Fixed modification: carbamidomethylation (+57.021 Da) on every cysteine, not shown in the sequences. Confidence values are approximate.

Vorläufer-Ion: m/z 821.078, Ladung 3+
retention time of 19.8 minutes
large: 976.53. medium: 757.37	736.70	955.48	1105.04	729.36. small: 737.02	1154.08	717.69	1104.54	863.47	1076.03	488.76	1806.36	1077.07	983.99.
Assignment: GPVGPSGPPGKDGTSGHP[Oxidation]GPIGPP[Oxidation]GPR
Posterior probability: 30%
Not ruled out: other, probability 70%
Assignments: 976.53: y10; 736.70: y24+++; 955.48: y20++; 1105.04: y24++ M+1; 1154.08: y25++; 1104.54: y24++; 863.47: y9; 1076.03: y23++; 488.76: y10++; 983.99: y21++

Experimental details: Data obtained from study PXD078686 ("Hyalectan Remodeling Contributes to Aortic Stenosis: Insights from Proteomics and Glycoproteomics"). Biological source: Homo sapiens. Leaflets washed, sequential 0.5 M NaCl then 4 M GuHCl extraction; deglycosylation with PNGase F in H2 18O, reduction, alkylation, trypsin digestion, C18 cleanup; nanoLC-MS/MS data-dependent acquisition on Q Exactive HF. Digested with trypsin. Peptides were fragmented with HCD and the spectra were recorded on Q Exactive HF.